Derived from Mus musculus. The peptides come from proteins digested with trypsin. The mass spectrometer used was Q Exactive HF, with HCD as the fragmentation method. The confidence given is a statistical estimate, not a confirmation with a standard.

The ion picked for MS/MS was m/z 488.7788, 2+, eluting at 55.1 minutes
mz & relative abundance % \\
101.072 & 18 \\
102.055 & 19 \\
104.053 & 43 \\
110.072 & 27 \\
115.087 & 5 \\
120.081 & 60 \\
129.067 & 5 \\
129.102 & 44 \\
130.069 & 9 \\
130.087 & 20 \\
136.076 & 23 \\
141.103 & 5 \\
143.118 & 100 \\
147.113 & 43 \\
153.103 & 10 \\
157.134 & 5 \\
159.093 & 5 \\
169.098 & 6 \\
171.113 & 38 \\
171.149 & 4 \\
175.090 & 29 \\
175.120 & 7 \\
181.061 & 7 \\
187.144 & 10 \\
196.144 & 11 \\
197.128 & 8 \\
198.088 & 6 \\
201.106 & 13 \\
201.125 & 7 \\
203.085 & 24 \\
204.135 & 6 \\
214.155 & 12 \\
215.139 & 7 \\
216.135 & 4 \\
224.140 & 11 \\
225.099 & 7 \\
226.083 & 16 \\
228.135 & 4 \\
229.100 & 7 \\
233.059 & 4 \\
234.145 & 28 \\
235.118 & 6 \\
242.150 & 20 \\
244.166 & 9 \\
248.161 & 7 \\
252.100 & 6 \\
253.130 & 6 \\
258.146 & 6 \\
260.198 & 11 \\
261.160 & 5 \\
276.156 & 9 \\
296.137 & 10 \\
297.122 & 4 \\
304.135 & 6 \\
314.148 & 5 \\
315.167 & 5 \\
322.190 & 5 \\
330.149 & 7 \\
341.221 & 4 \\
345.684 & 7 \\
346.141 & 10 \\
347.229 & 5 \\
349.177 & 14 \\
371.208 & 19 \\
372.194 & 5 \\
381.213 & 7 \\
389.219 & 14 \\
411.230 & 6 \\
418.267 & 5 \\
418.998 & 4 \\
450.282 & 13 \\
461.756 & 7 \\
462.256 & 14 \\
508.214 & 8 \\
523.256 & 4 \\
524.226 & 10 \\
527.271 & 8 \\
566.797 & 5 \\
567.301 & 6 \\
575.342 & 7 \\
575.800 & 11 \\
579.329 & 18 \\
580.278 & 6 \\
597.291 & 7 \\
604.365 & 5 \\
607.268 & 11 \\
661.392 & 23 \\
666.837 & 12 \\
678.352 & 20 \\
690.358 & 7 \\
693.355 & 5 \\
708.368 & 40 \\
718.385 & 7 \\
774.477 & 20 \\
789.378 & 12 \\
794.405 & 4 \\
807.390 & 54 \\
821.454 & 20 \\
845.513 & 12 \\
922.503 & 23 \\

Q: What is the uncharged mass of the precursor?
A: That works out to 975.543 Da: (m/z − 1.00728) × 2.

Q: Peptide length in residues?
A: Length: 10 residues.

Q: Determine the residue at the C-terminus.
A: Residue: lysine (K).

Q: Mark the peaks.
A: y(1)+ at 147.113 | y(2)+ at 248.161 | y(3)+ at 347.229 | y(4)+ at 418.267 | y(6)+ at 604.365 | y(7)+ at 661.392 | y(8)+ at 774.477 | y(9)+ at 845.513 | b(2)+ at 203.085 | y(1)-H2O+ at 129.102 | y(1)-NH3+ at 130.087 | y(7)-H2O++ at 322.190 | a(2)+ at 175.090 | imm. M at 104.053

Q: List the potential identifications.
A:
- MALGSVAVTK	99%